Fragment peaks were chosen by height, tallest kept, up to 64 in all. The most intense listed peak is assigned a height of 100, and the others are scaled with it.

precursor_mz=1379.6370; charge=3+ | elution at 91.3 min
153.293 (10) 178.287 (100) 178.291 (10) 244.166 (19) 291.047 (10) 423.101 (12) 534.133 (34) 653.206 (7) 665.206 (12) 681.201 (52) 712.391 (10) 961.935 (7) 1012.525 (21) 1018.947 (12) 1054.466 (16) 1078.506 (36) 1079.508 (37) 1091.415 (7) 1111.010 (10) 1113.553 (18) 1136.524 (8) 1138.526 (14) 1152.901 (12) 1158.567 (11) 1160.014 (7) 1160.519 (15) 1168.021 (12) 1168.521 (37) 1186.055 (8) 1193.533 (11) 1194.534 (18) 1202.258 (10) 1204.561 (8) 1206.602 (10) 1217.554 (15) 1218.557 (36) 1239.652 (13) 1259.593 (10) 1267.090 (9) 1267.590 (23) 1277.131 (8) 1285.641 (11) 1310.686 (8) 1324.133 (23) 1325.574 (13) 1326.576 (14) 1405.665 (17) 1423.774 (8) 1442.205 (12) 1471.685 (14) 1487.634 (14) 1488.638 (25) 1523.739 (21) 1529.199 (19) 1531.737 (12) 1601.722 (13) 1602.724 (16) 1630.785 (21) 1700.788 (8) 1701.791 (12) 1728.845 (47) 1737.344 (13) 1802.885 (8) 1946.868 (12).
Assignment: C[+39.9949]M[+15.9949]DQFPVDVYQGGAGTSVNMNTNEVLANIGLELMGHQK
Estimated confidence: 40%
Measured neutral mass: 4135.889 Da
Fragment ions: 291.05 is b2; 534.13 is b4; 653.21 is a5; 681.20 is b5; 712.39 is y13++; 1012.53 is y9; 1091.42 is b9; 1113.55 is y20++; 1206.60 is y22++; 1239.65 is y11; 1277.13 is y24-NH3++; 1285.64 is y24++; 1310.69 is y12; 1423.77 is y13; 1442.21 is y28++; 1523.74 is y29++; 1630.79 is y31++; 1728.85 is y33++

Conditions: Organism(s): Escherichia coli. Enzyme used for proteolysis: trypsin. Instrument used: Orbitrap Fusion Lumos. Fragmentation used: HCD.